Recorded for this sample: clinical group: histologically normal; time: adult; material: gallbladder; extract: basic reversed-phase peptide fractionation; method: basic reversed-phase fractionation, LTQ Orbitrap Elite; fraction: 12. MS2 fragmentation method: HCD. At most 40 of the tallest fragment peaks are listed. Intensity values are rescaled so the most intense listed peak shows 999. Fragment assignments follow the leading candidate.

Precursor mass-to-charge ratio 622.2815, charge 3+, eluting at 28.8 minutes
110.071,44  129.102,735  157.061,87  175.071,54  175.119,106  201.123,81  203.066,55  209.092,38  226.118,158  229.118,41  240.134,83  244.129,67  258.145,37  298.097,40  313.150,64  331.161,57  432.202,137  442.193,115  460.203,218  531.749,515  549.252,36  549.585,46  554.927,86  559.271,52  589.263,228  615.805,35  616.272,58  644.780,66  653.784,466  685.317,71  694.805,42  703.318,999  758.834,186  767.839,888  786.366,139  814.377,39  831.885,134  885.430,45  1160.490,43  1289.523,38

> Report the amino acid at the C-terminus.
R, arginine.

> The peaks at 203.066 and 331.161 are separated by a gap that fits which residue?
The gap is 128.095, which matches lysine (K), residue mass 128.095.

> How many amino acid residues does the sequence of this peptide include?
The peptide has 15 residues.

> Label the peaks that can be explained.
mz,ion
175.12,y1 +R
432.20,y3 +PC[Carbamidomethyl]
531.75,y8^2
589.26,y9^2 +D
653.78,y10^2 +E
703.32,y11^2 +V
767.84,y12^2 +E
831.89,y13^2 +K
554.93,y13^3
203.07,b2 +SD
331.16,b3 +K
460.20,b4 +E
559.27,b5 +V
685.32,y5-NH3
786.37,y6-NH3
885.43,y7-NH3
1160.49,y9-NH3
1289.52,y10-NH3
644.78,y10-H2O^2
694.81,y11-NH3^2
758.83,y12-H2O^2
313.15,b3-H2O
442.19,b4-H2O
175.07,a2
616.27,p-H2O^3
201.12,int VT
229.12,int EV
240.13,int KE-H2O
244.13,int DK
258.15,int KE

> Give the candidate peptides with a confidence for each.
{"SDKEVEDC[Carbamidomethyl]VTNRPC[Carbamidomethyl]R": "secure"}